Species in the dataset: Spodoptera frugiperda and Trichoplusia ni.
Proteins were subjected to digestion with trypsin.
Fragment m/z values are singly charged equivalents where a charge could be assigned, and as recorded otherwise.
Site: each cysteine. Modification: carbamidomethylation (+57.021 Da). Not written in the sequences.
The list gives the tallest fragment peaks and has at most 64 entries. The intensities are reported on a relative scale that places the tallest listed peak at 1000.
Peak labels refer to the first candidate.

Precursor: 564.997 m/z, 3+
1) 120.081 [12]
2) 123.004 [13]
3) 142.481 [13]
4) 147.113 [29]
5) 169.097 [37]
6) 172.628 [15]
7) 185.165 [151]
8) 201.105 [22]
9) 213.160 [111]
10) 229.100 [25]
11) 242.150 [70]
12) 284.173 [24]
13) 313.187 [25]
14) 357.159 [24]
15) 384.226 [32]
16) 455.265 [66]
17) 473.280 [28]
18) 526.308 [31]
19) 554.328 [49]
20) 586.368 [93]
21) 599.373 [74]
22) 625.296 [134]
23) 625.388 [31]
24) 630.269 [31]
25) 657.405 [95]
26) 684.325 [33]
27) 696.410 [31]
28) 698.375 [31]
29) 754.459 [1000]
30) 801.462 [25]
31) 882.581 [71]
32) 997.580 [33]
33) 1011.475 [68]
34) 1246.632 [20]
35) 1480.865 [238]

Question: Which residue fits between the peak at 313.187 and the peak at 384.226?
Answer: Taking the difference yields 71.039, in agreement with alanine (A), residue mass 71.037.

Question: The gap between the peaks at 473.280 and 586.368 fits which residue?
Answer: Gap 113.088: leucine or isoleucine (L/I), residue mass 113.084.

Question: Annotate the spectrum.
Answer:
754.459 → y7
185.165 → int(LV-CO)
213.160 → int(LV)
657.405 → y6
586.368 → y5
242.150 → b3
455.265 → b6
554.328 → b7
169.097 → int(PA)
997.580 → y10
384.226 → b5
526.308 → y11-NH3^2
696.410 → b9
473.280 → y4
313.187 → b4

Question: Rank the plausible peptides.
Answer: AAVAAAVAASGVPALVQAR (prob. 0.99)